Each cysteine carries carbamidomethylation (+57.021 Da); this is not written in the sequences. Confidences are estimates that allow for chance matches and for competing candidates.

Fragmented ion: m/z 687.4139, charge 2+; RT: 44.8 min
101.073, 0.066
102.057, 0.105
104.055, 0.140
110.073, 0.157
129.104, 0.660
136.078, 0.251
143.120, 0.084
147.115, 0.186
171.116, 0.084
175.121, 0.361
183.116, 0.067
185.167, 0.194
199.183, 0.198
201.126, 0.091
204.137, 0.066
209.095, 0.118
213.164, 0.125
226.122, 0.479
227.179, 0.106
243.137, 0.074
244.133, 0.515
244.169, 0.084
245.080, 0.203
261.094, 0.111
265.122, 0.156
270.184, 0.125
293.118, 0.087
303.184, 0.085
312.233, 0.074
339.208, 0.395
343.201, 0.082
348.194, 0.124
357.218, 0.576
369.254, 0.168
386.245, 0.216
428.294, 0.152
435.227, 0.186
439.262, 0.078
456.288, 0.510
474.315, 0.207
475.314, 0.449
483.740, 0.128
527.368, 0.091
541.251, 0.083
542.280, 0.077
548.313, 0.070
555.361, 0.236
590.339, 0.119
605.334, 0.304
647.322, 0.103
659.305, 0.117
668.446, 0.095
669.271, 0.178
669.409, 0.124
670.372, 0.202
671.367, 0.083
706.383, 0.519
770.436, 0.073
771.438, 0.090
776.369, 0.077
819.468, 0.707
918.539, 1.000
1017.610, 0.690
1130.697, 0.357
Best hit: DKLVVITGLSGSGK, more likely than not; or DKLVVLTGLSGSGK, less likely
Mass alone cannot separate the I and L versions.
Fragment assignments for the leading candidate: 129.104 = y1-H2O | 143.120 = int. GL-CO | 147.115 = y1 | 171.116 = int. GL | 183.116 = int. LS-H2O | 185.167 = int. LV-CO | 201.126 = int. LS | 204.137 = y2 | 213.164 = int. LV | 226.122 = b2-H2O | 244.133 = b2 | 312.233 = int. LVV | 339.208 = b3-H2O | 348.194 = y4 | 357.218 = b3 | 428.294 = a4 | 435.227 = y5 | 439.262 = b4-NH3 | 456.288 = b4 | 548.313 = y6 | 555.361 = b5 | 605.334 = y7 | 668.446 = b6 | 706.383 = y8 | 819.468 = y9 | 918.539 = y10 | 1017.610 = y11 | 1130.697 = y12

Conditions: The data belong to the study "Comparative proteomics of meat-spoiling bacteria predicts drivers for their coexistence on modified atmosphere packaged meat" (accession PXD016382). Conditions of this sample: material: bacterial cells; medium: meat simulation medium; time: exponential growth phase. The proteins were cleaved with trypsin. These are HCD spectra acquired on Q Exactive HF-X.